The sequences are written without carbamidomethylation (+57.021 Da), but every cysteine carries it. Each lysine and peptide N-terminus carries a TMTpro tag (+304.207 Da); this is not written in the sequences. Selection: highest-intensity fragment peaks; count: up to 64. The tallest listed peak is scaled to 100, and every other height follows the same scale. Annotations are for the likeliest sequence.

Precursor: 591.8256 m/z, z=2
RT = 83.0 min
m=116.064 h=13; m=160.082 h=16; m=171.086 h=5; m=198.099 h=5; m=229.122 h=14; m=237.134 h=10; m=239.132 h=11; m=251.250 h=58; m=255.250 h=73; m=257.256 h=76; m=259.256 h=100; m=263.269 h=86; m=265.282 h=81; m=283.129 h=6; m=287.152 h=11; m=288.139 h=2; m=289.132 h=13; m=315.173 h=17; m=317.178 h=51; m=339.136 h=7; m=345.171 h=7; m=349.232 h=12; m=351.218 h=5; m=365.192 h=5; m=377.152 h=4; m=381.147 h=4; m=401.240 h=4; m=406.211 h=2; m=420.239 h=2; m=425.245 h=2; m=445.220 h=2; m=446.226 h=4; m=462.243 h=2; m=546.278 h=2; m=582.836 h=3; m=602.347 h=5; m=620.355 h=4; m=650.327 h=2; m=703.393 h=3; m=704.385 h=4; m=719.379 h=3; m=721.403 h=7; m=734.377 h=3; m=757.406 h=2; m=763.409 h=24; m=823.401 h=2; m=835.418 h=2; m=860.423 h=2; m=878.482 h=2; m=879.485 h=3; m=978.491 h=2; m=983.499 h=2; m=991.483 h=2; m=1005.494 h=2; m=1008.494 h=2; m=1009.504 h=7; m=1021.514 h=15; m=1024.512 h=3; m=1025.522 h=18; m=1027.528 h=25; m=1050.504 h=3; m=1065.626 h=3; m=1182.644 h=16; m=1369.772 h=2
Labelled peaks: 462.243 y3 +WTR | 650.327 y5 +ST | 763.409 y6 +L | 420.239 b1 +D | 620.355 b3 +LS | 721.403 b4 +T | 445.220 y3-NH3 | 602.347 b3-H2O | 703.393 b4-H2O | 1182.644 parent
Best hit: DLSTWTR
ID confidence: strong, 90%
Other possibilities: none found
Modified residues: only the fixed ones | Calculated mass: 1181.6365 Da | Explained intensity: 7% | Backbone bonds with an ion: 4 of 6 | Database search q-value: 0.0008 | Neutral mass: 1181.637 Da

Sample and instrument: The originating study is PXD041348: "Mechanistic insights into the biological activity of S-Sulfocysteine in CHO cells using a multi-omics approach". The analysed material came from Cricetulus griseus. The study examines how S-sulfocysteine, a cysteine derivative used in feeds, is taken up and metabolized by antibody-producing CHO-K1 GS cells during a fed-batch process. Cells fed cysteine or S-sulfocysteine were sampled over culture days for metabolomics and TMT-based proteomics. These runs are high-pH fractions of one TMT-multiplexed day-10 proteome sample. The sample: run type: fraction series; strain: CHO-K1 GS; material: cells; extract: tryptic peptides, high pH reversed-phase fraction; fraction: fraction 3. Protease used: trypsin. For these measurements the instrument was timsTOF Pro.